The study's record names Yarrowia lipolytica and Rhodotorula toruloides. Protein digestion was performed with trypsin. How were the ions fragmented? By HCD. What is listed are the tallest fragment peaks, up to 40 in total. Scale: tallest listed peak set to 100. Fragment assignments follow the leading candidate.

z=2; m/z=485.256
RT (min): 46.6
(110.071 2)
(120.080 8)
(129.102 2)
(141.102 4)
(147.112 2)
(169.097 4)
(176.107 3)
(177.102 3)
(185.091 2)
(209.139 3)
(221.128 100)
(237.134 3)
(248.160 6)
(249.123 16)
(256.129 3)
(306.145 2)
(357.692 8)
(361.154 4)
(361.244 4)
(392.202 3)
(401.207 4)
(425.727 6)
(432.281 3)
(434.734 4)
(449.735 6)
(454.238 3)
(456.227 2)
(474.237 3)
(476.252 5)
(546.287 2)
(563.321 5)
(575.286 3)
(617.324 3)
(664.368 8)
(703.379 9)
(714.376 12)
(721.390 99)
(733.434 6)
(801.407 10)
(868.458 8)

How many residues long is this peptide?
9 residues.

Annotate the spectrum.
147.112 is y1 +K; 248.160 is y2 +T; 361.244 is y3 +L; 432.281 is y4 +A; 563.321 is y5 +M; 664.368 is y6 +T; 721.390 is y7 +G; 868.458 is y8 +F; 434.734 is y8(2+); 249.123 is b2 +TF; 306.145 is b3 +G; 129.102 is y1-18; 703.379 is y7-18; 425.727 is y8-18(2+); 221.128 is a2; 476.252 is precursor-18(2+); 361.154 is int(GTMA); 120.080 is Imm-F

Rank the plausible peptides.
TFGTMALTK
Probability correct: 99%